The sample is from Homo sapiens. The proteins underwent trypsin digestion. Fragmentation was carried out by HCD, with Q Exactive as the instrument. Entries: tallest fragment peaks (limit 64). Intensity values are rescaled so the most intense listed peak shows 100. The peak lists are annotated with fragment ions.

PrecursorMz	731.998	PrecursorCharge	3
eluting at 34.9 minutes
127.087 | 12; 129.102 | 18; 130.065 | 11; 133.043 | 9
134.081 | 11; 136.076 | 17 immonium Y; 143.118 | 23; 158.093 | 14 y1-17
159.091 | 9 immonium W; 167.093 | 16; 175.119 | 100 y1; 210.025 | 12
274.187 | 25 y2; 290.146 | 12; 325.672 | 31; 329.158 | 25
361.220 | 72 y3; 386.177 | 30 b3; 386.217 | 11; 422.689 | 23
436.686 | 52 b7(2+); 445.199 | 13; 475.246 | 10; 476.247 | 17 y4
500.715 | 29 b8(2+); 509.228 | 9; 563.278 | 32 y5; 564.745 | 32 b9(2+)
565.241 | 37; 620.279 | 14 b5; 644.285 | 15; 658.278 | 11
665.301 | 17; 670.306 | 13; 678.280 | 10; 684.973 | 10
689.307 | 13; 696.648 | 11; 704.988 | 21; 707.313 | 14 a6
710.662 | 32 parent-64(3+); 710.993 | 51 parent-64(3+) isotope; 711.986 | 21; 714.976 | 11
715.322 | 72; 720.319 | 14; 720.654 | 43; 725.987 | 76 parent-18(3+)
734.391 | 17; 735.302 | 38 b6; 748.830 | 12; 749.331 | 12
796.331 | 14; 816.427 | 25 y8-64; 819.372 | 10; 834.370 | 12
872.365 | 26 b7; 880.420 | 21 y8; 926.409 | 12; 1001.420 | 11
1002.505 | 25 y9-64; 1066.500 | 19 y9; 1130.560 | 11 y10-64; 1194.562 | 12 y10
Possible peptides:
- [Carbamidomethyl]-RGDYADHQQWM[Oxidation]GLSDSVR - possible, 55%
- RGD[Carbamidomethyl]YADHQQWM[Oxidation]GLSDSVR - unlikely, 15%
These differ only in where the modification sits.
Neutral mass: 2192.972 Da